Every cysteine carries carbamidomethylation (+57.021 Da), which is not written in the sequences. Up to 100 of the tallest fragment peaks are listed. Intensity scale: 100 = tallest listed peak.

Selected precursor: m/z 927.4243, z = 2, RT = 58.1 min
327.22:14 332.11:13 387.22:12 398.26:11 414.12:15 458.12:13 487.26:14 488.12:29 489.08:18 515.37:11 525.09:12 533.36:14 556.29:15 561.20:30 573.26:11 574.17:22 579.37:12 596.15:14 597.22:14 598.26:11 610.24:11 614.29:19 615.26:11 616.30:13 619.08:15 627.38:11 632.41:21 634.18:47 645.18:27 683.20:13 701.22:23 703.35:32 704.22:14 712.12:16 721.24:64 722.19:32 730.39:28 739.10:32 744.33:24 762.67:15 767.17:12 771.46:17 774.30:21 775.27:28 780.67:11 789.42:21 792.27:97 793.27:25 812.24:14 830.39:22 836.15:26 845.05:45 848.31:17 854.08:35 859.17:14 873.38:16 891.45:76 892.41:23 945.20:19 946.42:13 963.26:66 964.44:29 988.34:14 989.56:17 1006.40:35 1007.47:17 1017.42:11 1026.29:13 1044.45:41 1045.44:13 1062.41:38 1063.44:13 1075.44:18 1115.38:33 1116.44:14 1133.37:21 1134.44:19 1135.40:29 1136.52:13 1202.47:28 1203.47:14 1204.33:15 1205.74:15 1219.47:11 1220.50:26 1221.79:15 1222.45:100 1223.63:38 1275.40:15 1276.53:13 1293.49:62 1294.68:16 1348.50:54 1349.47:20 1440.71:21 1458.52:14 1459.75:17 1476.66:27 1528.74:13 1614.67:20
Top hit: (pyro)-QKSSFASEDVASKQTEE (0.99)
Chemical formula: C77H120N20O33
Monoisotopic mass: 1852.8327 Da
Intensity explained: 60%
Bond coverage: 14 of 16
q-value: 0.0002
From protein: Ran-specific GTPase-activating protein 1 (sbp1, Q09717)
Organism: Schizosaccharomyces pombe
Neutral mass: 1852.834 Da
Order not fixed by the main ion series: Q1-K2, T15-E16
Fragment annotation:
y11 1222.45
y7 792.27
y8 891.45
b9 963.26
y6 721.24
y12 1293.49
b13 1348.50
y5 634.18
b10-H2O 1044.45
y11 13C 1223.63
b10 1062.41
b16^2 854.08
y9 1006.40
b11-H2O 1115.38
y6 13C 722.19
b5 561.20
y4-H2O 488.12
y10 1135.40
b9 13C 964.44
y7-NH3 775.27
b12-H2O 1202.47
b14 1476.66
b12 1220.50
y7 13C 793.27
y8 13C 892.41
b7-H2O 701.22
y7-H2O 774.30
b11 1133.37
y15 1614.67
b13 13C 1349.47
b11 13C 1134.44
b6-H2O 614.29
y9 13C 1007.47
b8 848.31
y12 13C 1294.68
y8-H2O 873.38
b4 414.12
b14-H2O 1458.52
y9-H2O 988.34
b3 327.22
b10 13C 1063.44
y10 13C 1136.52
b10-H2O 13C 1045.44

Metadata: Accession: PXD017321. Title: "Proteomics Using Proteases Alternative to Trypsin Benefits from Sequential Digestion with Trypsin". Material from Schizosaccharomyces pombe OY26 was analysed. The sample: strain: oy26; material: whole cell lysate; extract: in-gel digest with GluC. The protease used was Glu-C. Which instrument and fragmentation? LTQ Orbitrap Elite and CID. Fragment m/z values are accurate only to about 0.5.